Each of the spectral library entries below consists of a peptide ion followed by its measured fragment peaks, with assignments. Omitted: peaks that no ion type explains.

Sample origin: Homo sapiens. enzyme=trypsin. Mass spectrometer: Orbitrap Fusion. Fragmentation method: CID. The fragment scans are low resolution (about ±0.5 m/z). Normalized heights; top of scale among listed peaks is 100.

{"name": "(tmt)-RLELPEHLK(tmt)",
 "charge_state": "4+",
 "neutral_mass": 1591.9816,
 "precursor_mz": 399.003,
 "mz": [553.0,539.1,490.4,489.3,484.5,483.5,427.0,420.0,386.3,376.3,371.5,369.1,313.9],
 "intensity": [65,8,6,34,100,4,4,4,1,49,5,53,9],
 "ann": ["b7 2+","y7-H2O 2+","y2 M+1","y2","b6 2+","y6 2+","y5 2+","b5 2+","b1","y1","b4 2+","b7 3+","y3 2+"]}
Certainty: 99%

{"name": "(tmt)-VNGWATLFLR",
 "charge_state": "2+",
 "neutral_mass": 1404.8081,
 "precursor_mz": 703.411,
 "mz": [1232.7,1231.6,1119.6,1118.6,1078.5,1077.6,1060.5,971.5,963.6,953.5,907.4,906.4,858.4,840.4,757.4,720.5,694.7,686.3,658.4,649.4,548.5,500.2,443.2,435.3,418.3,329.3,271.2],
 "intensity": [8,36,11,53,14,91,9,44,28,18,5,12,32,28,24,22,100,32,9,10,7,10,18,6,17,28,5],
 "ann": ["b9 M+1","b9","b8 M+1","b8","y9 M+1","y9","y9-NH3","b7","y8","b7-H2O","y7 M+1","y7","b6","b6-H2O","b5","y6","precursor-H2O 2+","b4","a4","y5","y4","b3","b2","y3","y3-NH3","b1","y2-NH3"]}
Certainty: 99%

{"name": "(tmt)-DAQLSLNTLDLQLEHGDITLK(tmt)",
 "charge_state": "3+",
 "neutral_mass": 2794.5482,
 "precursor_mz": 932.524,
 "mz": [1784.9,1784.0,1654.9,1542.9,1541.8,1414.8,1413.8,1301.8,1300.7,1255.7,1254.7,1226.5,1210.9,1201.9,1185.6,1145.6,1142.6,1141.7,1123.6,1103.9,1072.7,1047.1,1013.6,1012.7,989.6,972.5,971.5,876.8,875.6,857.5,839.4,819.6,818.5,748.3,744.5,703.7,657.3,628.3,591.4,590.4,544.2,536.9,507.0,489.3,376.3],
 "intensity": [11,16,8,9,11,10,12,32,44,7,18,11,11,11,13,23,14,29,11,32,8,29,21,48,14,6,15,26,100,21,9,11,19,30,19,48,20,7,8,29,17,18,30,17,25],
 "ann": ["b14 M+1","b14","b13","b12 M+1","b12","b11 M+1","b11","b10 M+1","b10","y9 M+1","y9","y20 2+","b20 2+","b20-H2O 2+","b9","b19-NH3 2+ or b19-H2O 2+","y8 M+1","y8","y8-H2O","b18 2+","b8","b17 2+","y7 M+1","y7","b16 2+","b7 M+1","b7","y6 M+1","y6","b6","b6-H2O","y5 M+1","y5","y11 2+","b5","y4","b4","y9 2+","y3 M+1","y3","b3","b8 2+","y7 2+","y2","y1"]}
Certainty: 99%